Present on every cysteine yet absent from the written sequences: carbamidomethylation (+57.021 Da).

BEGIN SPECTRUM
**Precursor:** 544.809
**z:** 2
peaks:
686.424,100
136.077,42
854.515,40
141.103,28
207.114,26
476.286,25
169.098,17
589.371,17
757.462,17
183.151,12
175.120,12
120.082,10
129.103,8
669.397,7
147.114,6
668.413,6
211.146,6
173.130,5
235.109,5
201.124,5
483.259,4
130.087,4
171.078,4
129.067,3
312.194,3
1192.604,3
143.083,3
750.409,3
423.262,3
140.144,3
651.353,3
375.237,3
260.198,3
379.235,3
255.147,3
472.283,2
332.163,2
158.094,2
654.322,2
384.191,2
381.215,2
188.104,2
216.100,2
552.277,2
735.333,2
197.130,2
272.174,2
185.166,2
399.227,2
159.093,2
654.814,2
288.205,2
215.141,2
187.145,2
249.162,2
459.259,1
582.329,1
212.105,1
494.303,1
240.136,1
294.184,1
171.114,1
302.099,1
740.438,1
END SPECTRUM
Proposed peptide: AYPAPLTSIR
Assignment confidence: 99%
Modifications: none
Bonds covered: 8 of 9
Species: Homo sapiens
Residues the ladder does not order: A1-Y2
Explained peaks: 175.120 = y1, 288.205 = y2, 375.237 = y3, 476.286 = y4, 589.371 = y5, 686.424 = y6, 757.462 = y7, 379.235 = y7^2+, 854.515 = y8, 235.109 = b2, 332.163 = b3, 158.094 = y1-NH3, 459.259 = y4-NH3, 668.413 = y6-H2O, 669.397 = y6-NH3, 740.438 = y7-NH3, 207.114 = a2, 141.103 = int PA-CO, 169.098 = int PA, 173.130 = int SI-CO, 183.151 = int PL-CO, 187.145 = int LT-CO, 197.130 = int LT-H2O, 201.124 = int SI, 211.146 = int PL, 215.141 = int LT, 294.184 = int PLT-H2O, 312.194 = int PLT, 399.227 = int PLTS, 136.077 = immonium Y

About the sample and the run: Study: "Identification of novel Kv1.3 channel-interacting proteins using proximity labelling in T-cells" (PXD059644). The origin of the sample is Homo sapiens. The sample: strain: Jurkat clone E6-1; material: cells; medium: RPMI-1640 with 10% FBS. The digestion used trypsin. For these measurements the instrument was Q Exactive. Fragment peaks have been charge-reduced to 1+ wherever their charge could be determined.